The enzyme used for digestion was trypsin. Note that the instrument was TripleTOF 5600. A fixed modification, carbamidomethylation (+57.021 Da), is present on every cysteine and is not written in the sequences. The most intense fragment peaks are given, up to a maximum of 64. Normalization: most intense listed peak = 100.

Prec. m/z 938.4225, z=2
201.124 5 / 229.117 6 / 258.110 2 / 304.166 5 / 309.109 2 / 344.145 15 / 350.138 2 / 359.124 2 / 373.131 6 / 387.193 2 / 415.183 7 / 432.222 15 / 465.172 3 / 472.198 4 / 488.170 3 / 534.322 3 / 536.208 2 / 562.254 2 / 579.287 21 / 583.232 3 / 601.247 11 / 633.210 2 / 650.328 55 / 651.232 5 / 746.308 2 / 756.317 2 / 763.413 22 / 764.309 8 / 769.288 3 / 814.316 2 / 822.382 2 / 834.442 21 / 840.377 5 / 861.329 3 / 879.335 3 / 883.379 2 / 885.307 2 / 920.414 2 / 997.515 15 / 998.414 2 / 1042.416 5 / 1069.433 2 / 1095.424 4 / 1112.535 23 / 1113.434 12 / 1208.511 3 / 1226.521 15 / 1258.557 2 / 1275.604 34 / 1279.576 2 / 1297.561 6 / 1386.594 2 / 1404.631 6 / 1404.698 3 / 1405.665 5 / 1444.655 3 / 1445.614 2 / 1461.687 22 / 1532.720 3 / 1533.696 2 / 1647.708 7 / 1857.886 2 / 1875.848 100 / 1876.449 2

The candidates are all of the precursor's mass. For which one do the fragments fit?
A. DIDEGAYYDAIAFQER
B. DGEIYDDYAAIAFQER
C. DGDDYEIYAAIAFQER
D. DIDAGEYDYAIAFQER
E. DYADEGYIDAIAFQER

D, sequence DIDAGEYDYAIAFQER. Tally of matched b and y ions: 19 for A, 13 for B, 11 for C, 25 for D and 13 for E.

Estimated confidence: very strong
Interpreted peaks: a(2) at 201.124, b(2) at 229.117, int. QE at 258.110, y(2) at 304.166, b(3) at 344.145, b(4) at 415.183, y(3) at 432.222, b(5) at 472.198, y(4)-NH3 at 562.254, y(4) at 579.287, b(6)-H2O at 583.232, b(6) at 601.247, y(5) at 650.328, b(7)-H2O at 746.308, y(6) at 763.413, b(7) at 764.309, y(7) at 834.442, b(8)-H2O at 861.329, b(8) at 879.335, y(8) at 997.515, b(9) at 1042.416, b(10)-H2O at 1095.424, y(9) at 1112.535, b(10) at 1113.434, b(11)-H2O at 1208.511, b(11) at 1226.521, y(10)-NH3 at 1258.557, y(10) at 1275.604, b(12) at 1297.561, y(11) at 1404.631, b(13) at 1444.655, y(12) at 1461.687, y(13) at 1532.720, y(14) at 1647.708, prec at 1875.848